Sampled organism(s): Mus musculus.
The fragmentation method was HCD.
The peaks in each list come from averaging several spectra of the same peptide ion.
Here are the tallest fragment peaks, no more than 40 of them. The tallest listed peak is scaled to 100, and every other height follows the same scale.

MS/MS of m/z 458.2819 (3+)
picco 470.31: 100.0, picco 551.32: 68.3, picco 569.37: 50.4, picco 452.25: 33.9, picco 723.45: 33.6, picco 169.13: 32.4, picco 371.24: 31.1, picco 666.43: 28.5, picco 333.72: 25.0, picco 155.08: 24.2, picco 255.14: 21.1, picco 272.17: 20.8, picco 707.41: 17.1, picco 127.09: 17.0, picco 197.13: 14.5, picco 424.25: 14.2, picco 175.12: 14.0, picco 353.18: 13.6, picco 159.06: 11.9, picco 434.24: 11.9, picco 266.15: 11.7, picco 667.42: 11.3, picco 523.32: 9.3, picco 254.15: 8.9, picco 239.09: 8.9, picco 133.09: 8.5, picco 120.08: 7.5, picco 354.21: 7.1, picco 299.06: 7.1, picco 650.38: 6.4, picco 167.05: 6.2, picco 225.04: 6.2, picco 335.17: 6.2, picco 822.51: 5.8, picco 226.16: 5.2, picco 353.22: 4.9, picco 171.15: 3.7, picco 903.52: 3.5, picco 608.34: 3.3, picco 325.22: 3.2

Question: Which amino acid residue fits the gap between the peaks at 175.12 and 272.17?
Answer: The gap amounts to 97.05; the matching residue is proline (P) at residue mass 97.05.

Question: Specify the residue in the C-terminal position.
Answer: Arginine, R.

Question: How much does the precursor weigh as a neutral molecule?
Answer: 1371.824 Da [(m/z − 1.00728) × 3].

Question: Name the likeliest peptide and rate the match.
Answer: PPASVVVGPVVVPR
ID confidence: 99%

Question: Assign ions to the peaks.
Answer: internal GP-CO (127.09), internal GP (155.08), internal PV-CO (169.13), y1 (175.12), internal PV (197.13), internal VGP (254.15), y2-NH3 (255.14), b3 (266.15), y2 (272.17), y6++ (333.72), b4-H2O (335.17), b4 (353.18), internal VVGP (353.22), y3-NH3 (354.21), y3 (371.24), a5 (424.25), b5-H2O (434.24), b5 (452.25), y4 (470.31), a6 (523.32), b6 (551.32), y5 (569.37), b7 (650.38), y6 (666.43), y6 isotope (667.42), b8 (707.41), y7 (723.45), y8 (822.51), b10 (903.52)

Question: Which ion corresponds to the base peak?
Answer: m/z: 470.31 | Ion: y4 | Description: the last 4 residues (VVPR), charge 1+